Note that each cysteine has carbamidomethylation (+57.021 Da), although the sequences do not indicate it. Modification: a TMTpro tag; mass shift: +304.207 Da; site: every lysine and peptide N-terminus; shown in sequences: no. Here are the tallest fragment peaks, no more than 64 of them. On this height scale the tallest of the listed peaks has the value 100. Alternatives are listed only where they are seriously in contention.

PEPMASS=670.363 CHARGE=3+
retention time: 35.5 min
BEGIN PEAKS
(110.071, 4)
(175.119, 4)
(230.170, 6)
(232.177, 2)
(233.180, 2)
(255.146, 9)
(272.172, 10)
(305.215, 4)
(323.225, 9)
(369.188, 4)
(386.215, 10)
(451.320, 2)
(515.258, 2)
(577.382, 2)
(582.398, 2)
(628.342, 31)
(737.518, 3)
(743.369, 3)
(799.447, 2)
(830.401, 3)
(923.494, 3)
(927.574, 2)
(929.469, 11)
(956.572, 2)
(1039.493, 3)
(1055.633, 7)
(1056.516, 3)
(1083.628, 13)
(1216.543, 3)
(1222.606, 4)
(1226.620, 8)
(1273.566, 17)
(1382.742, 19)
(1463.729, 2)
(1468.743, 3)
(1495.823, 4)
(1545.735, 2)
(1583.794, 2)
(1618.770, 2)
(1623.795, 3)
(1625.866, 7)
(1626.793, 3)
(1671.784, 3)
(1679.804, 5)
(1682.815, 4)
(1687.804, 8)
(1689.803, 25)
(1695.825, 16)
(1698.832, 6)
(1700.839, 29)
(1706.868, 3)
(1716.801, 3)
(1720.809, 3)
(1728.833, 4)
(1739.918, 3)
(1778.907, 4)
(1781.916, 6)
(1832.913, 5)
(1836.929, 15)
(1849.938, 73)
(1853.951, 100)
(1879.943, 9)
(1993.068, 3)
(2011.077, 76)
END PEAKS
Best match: KGCQPSDIENPR
Estimated probability: 90%
Calculated mass: 2008.0657 Da | Share of listed intensity explained: 13% | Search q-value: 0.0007 | Protein match: Integrin beta (Itgb1, A0ABK0LKB1) | Precursor neutral mass: 2008.067 Da
Assigned peaks: 628.342 -> y5; 272.172 -> y2; 386.215 -> y3; 255.146 -> y2-NH3; 175.119 -> y1; 305.215 -> whole tag; 369.188 -> y3-NH3; 830.401 -> y7; 743.369 -> y6; 737.518 -> b1; 515.258 -> y4

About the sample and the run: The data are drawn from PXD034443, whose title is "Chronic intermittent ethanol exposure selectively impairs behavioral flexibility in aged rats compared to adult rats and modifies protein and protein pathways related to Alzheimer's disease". Organism(s): Rattus norvegicus. Recorded for this sample: material: hippocampus; time: young adult (8 weeks old at start); tmt mix: ethanol gavage and water gavage rats; fraction: 2. Proteins were cut into peptides with trypsin. Recorded on Q Exactive HF.